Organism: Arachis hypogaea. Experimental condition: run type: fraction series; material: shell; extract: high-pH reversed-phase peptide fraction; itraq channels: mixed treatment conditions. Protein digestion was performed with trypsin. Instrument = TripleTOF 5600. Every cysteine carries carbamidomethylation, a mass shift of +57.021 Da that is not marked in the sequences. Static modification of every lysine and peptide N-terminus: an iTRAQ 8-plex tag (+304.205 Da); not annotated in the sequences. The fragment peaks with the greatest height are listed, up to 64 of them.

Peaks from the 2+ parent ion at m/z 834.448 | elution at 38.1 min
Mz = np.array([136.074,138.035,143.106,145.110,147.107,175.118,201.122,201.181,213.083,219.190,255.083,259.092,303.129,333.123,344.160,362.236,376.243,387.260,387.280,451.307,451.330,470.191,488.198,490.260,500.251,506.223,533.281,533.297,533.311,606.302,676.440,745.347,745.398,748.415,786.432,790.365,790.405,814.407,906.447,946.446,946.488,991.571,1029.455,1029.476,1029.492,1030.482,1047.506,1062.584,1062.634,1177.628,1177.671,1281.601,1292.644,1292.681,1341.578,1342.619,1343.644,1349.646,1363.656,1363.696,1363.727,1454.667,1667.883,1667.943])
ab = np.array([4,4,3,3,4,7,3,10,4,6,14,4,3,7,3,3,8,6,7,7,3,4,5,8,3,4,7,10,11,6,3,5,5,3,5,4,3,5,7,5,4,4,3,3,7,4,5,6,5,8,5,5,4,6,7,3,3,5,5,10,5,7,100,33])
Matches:
1. ADDATQFLDVIR [90%]
Theoretical neutral mass: 1666.8833 Da; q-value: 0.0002; Order not shown by the fragments: T5-Q6, F7-D9, V10-I11
Peak identities:
y1: 175.118
b1: 376.243
b3: 606.302
b6: 906.447
y8: 991.571
y9: 1062.584
y10: 1177.628
b9: 1281.601
y11: 1292.644
b10-NH3: 1363.656
precursor: 1667.883